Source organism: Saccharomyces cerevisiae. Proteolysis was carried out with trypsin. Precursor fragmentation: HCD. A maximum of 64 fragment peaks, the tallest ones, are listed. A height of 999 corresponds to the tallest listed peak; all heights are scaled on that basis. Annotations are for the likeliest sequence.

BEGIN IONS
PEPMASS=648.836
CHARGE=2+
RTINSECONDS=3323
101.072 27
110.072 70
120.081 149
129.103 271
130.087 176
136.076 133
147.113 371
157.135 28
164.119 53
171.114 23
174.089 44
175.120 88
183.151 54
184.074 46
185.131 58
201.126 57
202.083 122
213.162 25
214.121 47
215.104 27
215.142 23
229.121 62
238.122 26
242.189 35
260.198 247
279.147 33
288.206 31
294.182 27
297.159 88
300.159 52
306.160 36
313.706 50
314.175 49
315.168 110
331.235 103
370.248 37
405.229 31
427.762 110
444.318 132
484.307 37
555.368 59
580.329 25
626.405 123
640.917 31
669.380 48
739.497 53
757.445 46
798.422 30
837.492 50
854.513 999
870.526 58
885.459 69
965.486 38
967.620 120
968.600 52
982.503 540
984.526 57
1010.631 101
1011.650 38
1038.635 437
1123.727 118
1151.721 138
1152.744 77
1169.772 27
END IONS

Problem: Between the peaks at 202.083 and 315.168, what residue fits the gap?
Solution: The difference is 113.085, which corresponds to leucine or isoleucine (L/I), residue mass 113.084.

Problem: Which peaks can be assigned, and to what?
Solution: imm F at 120.081; imm Y at 136.076; a2 at 174.089; y1 at 175.120; b2-H2O at 184.074; b2 at 202.083; y2 at 288.206; b3-H2O at 297.159; b3 at 315.168; y5 at 669.380; y6 at 798.422; y7 at 885.459; y8-NH3 at 965.486; y8 at 982.503

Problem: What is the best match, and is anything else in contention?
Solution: NSIPSEFAYLR
Estimated probability: 0.99
Probably co-isolated: RIATIALDIALK, charge 2, m/z 649.42; its peaks: y1 at 147.113; y2 at 260.198; y3 at 331.235; y4 at 444.318; b5 at 555.368; b6 at 626.405; b8 at 854.513; b10 at 1038.635; b11 at 1151.721